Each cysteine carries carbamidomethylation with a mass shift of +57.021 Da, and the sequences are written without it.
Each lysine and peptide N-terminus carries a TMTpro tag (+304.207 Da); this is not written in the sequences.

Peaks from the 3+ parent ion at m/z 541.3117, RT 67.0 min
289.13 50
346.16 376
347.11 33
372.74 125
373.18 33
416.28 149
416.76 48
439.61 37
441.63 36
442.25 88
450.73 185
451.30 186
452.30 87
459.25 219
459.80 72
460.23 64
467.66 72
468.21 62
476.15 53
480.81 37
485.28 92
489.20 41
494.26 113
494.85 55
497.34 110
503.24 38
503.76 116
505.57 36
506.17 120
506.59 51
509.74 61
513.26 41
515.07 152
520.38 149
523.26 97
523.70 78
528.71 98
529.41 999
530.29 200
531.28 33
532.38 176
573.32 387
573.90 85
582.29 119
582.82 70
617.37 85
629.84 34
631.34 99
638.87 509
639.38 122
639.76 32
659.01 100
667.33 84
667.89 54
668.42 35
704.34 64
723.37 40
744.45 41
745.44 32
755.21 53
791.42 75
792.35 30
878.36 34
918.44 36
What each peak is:
638.87  b10^2
573.32  b9-18^2
346.16  y3
459.25  y4
450.73  b6-18^2
582.29  b9^2
503.76  b7^2
494.26  b7-18^2
631.34  b3
442.25  y4-17
617.37  y6
667.33  b11^2
791.42  y8
704.34  y7
289.13  y2
744.45  b4
513.26  y5-17
918.44  b6
878.36  y9
792.35  y8 M+1
Possible peptides:
  IVNLSSSSALGNR (confidence 0.99)
Molecular formula: C62[13C]7H121N19[15N]2O23 | Precursor error: +0.8 ppm | Matched intensity: 39% | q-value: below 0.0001 | From protein: 3-oxoacyl-[acyl-carrier protein] reductase (KY5_1080c, A0A291Q3K5) | Protein positions: 137-149 | Protein's organism: Streptomyces formicae | Observed mass: 1620.913 Da | Order not shown by the fragments: I1-N3, S8-A9, N12-R13

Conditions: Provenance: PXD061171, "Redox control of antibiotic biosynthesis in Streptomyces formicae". This one is from Streptomyces formicae. The sample: material: whole-cell biomass; medium: SFM agar; time: 5 days growth. The enzyme used for digestion was trypsin. Spectra were acquired by CID fragmentation; the instrument was Orbitrap Eclipse. MS2 resolution: low (0.5 m/z tolerance).